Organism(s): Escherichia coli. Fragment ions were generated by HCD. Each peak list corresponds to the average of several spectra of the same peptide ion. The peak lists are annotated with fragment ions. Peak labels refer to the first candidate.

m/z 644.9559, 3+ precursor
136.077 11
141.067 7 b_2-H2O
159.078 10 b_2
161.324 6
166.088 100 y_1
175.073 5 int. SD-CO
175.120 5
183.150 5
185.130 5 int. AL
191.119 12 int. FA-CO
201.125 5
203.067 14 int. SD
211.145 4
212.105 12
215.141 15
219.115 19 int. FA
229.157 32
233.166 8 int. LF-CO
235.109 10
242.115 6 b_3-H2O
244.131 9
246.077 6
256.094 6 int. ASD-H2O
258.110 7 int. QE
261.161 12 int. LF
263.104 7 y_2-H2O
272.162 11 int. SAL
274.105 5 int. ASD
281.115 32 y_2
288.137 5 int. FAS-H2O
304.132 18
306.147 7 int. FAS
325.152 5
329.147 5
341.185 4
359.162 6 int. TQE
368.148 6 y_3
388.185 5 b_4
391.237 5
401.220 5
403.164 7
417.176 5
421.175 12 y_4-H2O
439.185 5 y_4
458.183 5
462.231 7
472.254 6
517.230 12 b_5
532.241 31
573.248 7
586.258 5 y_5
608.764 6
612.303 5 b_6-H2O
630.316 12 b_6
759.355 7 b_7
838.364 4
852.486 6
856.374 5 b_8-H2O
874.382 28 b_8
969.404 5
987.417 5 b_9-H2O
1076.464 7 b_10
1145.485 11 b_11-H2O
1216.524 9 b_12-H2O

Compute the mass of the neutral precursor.
In daltons, 1931.846, from (m/z − 1.00728) × 3.

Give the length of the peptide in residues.
Length: 18 residues.

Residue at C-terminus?
Phenylalanine (F).

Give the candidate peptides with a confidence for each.
ASTQELEDMASALFASDF (99%)

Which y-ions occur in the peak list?
y1, y2, y3, y4 and y5.

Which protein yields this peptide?
Protein FdhE (fdhE, P13024), residues 132 to 149.